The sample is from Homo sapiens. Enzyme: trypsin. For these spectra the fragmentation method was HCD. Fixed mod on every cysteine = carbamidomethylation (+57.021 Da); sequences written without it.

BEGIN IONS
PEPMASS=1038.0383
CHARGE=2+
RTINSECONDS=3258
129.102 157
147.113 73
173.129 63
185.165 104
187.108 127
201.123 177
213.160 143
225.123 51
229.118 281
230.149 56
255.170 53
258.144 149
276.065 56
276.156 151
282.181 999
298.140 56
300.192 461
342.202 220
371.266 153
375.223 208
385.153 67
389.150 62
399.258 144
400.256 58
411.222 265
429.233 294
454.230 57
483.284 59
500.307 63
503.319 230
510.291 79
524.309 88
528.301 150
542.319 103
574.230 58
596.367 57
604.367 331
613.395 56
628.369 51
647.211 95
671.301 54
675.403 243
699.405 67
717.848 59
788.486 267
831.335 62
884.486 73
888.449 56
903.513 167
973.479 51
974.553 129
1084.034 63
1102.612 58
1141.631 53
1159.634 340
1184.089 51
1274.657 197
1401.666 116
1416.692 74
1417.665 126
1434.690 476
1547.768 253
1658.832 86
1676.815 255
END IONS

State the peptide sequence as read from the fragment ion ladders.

The precursor's neutral mass is 2074.062 Da, given m/z 1038.0383 and charge 2+.

y ladder, read from the C-terminal end, beginning with water plus a proton (19.018):
y1 147.113: +128.095 = K
y2 276.156: +129.043 = E
y3 375.223: +99.067 = V
y4 503.319: +128.096 = K
y5 604.367: +101.048 = T
y6 675.403: +71.036 = A
y7 788.486: +113.083 = L/I
y8 903.513: +115.027 = D
y9 974.553: +71.040 = A
y10 1102.612: +128.059 = Q
y11 1159.634: +57.022 = G
y12 1274.657: +115.023 = D
y13 1434.690: +160.033 = C(+57.02)
y14 1547.768: +113.078 = L/I
y15 1676.815: +129.047 = E
From the last y ion to the intact peptide (MH+): 398.25 = unidentified residues

The b-ion series, read from the N-terminus, with a start of 1.007 (one proton):
b2 187.108: +186.101 = tentatively S + V, order unknown
b3 300.192: +113.084 = L/I
b4 399.258: +99.066 = V
b5 528.301: +129.043 = E

So far the sequence reads {186.101}LVELCDGQADLATKVEK, with masses in place of the unread parts. L stands for leucine or isoleucine, which have the same mass.

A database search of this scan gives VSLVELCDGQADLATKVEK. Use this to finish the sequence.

VS accounts for the 186.101 gap (calc. 186.100).
Whole peptide: calculated 2074.062 Da, measured 2074.062.

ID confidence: 0.99
Marked peaks: y1 +K at 147.11, y2 +E at 276.16, y3 +V at 375.22, y4 +K at 503.32, y5 +T at 604.37, y6 +A at 675.40, y7 +L at 788.49, y8 +D at 903.51, y9 +A at 974.55, y10 +Q at 1102.61, y11 +G at 1159.63, y12 +D at 1274.66, y13 +C at 1434.69, y13 2+ at 717.85, y14 +L at 1547.77, y15 +E at 1676.82, y16 2+ +V at 888.45, b2 +VS at 187.11, b3 +L at 300.19, b4 +V at 399.26, b5 +E at 528.30, y1-H2O at 129.10, y2-H2O at 258.14, y11-H2O at 1141.63, y13-NH3 at 1417.67, b3-H2O at 282.18, b5-H2O at 510.29, a4 at 371.27, a5 at 500.31, internal-SL-CO at 173.13, internal-LV-CO at 185.17, internal-SL at 201.12, internal-LV at 213.16, internal-VE at 229.12, internal-TK at 230.15, internal-CD at 276.07, internal-LVE at 342.20, internal-LCD at 389.15, internal-ATKV at 400.26, internal-SLVE at 429.23